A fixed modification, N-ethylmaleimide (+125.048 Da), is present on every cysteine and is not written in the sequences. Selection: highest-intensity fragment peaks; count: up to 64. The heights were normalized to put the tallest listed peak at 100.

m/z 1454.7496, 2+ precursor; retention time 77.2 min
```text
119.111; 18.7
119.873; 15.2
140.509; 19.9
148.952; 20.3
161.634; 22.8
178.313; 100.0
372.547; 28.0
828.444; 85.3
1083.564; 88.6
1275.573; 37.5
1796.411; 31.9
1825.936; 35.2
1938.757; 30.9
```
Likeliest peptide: RAGGAFLGAGMGNDLPLVQPASPPTGLESK
Confidence: 60%
Matched peaks: 1083.56 (y11+); 828.44 (y8+); 1275.57 (b14+); 1825.94 (b19+)

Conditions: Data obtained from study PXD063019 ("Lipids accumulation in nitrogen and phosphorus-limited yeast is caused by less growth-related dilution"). Species in the dataset: Yarrowia lipolytica and Rhodotorula toruloides. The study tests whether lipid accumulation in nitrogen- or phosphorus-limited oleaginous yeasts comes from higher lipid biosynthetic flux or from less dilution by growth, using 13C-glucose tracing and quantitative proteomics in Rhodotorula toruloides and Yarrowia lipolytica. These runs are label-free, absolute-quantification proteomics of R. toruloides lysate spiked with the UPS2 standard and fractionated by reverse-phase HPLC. Conditions of this sample: strain: IFO0880; material: cells; method: label-free data-dependent acquisition, Orbitrap Fusion Lumos. Digestion was done with trypsin. Precursor fragmentation: HCD.